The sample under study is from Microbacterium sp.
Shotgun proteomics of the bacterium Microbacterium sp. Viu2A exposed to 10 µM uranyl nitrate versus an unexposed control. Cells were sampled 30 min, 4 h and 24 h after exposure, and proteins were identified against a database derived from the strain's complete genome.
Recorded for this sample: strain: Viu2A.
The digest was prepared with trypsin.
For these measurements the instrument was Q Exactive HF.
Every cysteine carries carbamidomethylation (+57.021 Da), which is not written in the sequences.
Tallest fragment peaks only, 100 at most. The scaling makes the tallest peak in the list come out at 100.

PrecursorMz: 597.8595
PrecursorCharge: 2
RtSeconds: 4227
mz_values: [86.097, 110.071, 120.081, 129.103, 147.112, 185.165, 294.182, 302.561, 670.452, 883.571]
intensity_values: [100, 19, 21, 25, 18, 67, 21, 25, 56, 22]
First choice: VDPGGVPITVIK [90%]
Mods: none
Chemical formula: C55H95N13O16
Matched intensity: 59%
Backbone bonds with an ion: 3 of 11
Residues whose order the peaks leave open: V1-P3, G4-V6, P7-I11
Fragment annotation:
86.097	immonium L/I
129.103	y1-H2O
147.112	y1
670.452	y6
883.571	y9